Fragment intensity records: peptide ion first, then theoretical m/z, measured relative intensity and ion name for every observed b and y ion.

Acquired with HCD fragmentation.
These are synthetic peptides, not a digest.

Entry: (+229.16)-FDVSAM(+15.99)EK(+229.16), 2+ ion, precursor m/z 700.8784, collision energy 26
376.28,37 y1
377.24,26 b1
492.27,100 b2
505.32,16 y2
591.33,37 b3
652.35,11 y3
678.37,21 b4
723.39,11 y4
749.40,11 b5
810.42,32 y5
896.44,5 b6
909.49,63 y6
1024.52,26 y7
1025.48,26 b7

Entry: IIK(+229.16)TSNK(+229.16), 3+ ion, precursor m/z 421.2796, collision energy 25
227.18,11 b2
289.18,1 y3²⁺
292.72,13 b3²⁺
339.70,3 y4²⁺
343.24,3 b4²⁺
376.28,13 y1
386.76,2 b5²⁺
490.32,37 y2
518.33,100 y5²⁺
574.87,14 y6²⁺
577.35,22 y3
584.43,9 b3
678.40,11 y4

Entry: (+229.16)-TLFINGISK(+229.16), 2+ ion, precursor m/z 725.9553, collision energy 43
331.22,100 b1
376.28,31 y1
444.30,71 b2
463.31,45 y2
576.39,7 y3
591.37,57 b3
633.41,20 y4
704.45,16 b4
747.46,25 y5
818.50,12 b5
860.54,12 y6
875.52,16 b6
988.60,5 b7
1007.61,8 y7
1075.63,2 b8
1120.69,3 y8

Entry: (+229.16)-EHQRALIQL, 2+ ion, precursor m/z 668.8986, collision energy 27
260.16,12 y2
359.21,22 b1
373.24,5 y3
390.72,5 b4²⁺
426.24,5 b5²⁺
482.78,15 b6²⁺
496.27,7 b2
539.32,44 b7²⁺
603.35,100 b8²⁺
624.33,5 b3
713.47,5 y6
841.53,5 y7
964.55,2 b6
978.58,15 y8
1077.64,12 b7

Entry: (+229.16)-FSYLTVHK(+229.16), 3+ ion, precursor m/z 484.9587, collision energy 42
257.17,70 y2²⁺
306.71,3 y3²⁺
376.28,100 y1
377.24,21 b1
464.27,59 b2
513.33,61 y2
612.40,9 y3
627.33,67 b3
713.45,7 y4
740.42,28 b4
841.47,11 b5

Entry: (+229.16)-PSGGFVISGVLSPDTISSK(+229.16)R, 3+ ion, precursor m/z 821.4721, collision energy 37
175.12,21 y1
266.69,2 y2²⁺
310.21,3 y3²⁺
353.72,5 y4²⁺
410.27,3 y5²⁺
414.26,9 b2
460.79,94 y6²⁺
471.28,6 b3
518.30,3 y7²⁺
528.30,15 b4
566.83,51 y8²⁺
610.35,39 y9²⁺
619.41,4 y3
666.89,21 y10²⁺
675.37,62 b5
706.44,11 y4
716.42,5 y11²⁺
744.93,8 y12²⁺
774.43,100 b6
788.45,15 y13²⁺
819.52,5 y5
844.99,10 y14²⁺
887.52,30 b7
894.53,6 y15²⁺
920.57,22 y6
968.06,2 y16²⁺
974.55,12 b8
996.57,3 y17²⁺
1025.08,3 y18²⁺
1031.57,49 b9
1035.60,6 y7
1068.60,3 y19²⁺
1130.64,28 b10
1132.65,53 y8
1144.65,6 b19²⁺
1219.68,31 y9
1243.72,8 b11
1330.76,5 b12
1332.77,20 y10
1488.86,5 y12
1575.89,8 y13
1688.97,3 y14

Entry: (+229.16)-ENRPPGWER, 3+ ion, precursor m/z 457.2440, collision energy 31
175.12,95 y1
304.16,5 y2
315.18,100 b3²⁺
322.66,12 y5²⁺
359.21,36 b1
363.71,4 b4²⁺
371.19,47 y6²⁺
412.23,3 b5²⁺
440.75,16 b6²⁺
449.24,8 y7²⁺
473.26,16 b2
506.26,61 y8²⁺
533.79,41 b7²⁺
547.26,28 y4
598.31,99 b8²⁺
629.36,8 b3
644.32,70 y5
741.37,93 y6

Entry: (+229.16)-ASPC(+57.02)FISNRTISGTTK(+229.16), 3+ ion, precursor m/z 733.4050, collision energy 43
301.21,100 b1
376.28,76 y1
388.24,98 b2
477.32,31 y2
546.83,4 y8²⁺
578.37,13 y3
603.85,3 y9²⁺
631.83,9 b9²⁺
635.39,30 y4
645.32,44 b4
647.37,8 y10²⁺
703.91,3 y11²⁺
722.42,56 y5
777.45,6 y12²⁺
792.39,38 b5
835.51,14 y6
857.46,4 y13²⁺
905.48,17 b6
905.99,17 y14²⁺
936.56,12 y7
949.50,8 y15²⁺
992.51,6 b7
1106.55,4 b8

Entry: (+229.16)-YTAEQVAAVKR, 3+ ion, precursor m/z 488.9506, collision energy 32
175.12,48 y1
237.16,4 y4²⁺
272.68,11 y5²⁺
303.21,5 y2
322.22,3 y6²⁺
393.23,6 b1
402.28,12 y3
473.32,40 y4
494.28,24 b2
544.36,100 y5
565.32,78 b3
643.42,38 y6
694.36,73 b4
771.48,10 y7
822.42,69 b5
921.49,5 b6
1063.56,3 b8

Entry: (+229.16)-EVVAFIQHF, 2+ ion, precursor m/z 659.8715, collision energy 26
303.15,57 y2
359.21,3 b1
431.20,8 y3
458.28,4 b2
544.29,4 y4
557.35,9 b3
577.33,39 b8²⁺
628.39,20 b4
691.36,2 y5
762.39,2 y6
775.46,47 b5
861.46,1 y7
888.54,45 b6
960.53,2 y8
1016.60,100 b7

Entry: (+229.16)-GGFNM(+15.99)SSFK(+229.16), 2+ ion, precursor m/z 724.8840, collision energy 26
287.19,41 b1
344.21,18 b2
376.28,100 y1
491.28,42 b3
523.34,49 y2
605.32,42 b4
610.38,49 y3
697.41,56 y4
752.36,22 b5
839.39,21 b6
844.44,21 y5
926.42,24 b7
958.49,39 y6
1073.49,39 b8
1105.55,11 y7
1162.58,22 y8

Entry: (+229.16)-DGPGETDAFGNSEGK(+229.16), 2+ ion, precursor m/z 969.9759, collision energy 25
345.20,86 b1
376.28,10 y1
402.22,17 b2
433.30,44 y2
499.27,2 b3
556.29,4 b4
562.34,8 y3
649.37,12 y4
685.34,27 b5
763.41,7 y5
769.37,7 y13²⁺
786.38,8 b6
797.88,11 y14²⁺
820.44,26 y6
901.41,100 b7
967.50,15 y7
972.45,13 b8
1038.54,88 y8
1119.52,18 b9
1153.57,8 y9
1176.54,5 b10
1254.62,21 y10
1383.66,2 y11
1440.68,3 y12
1506.65,16 b13
1537.73,8 y13
1594.75,37 y14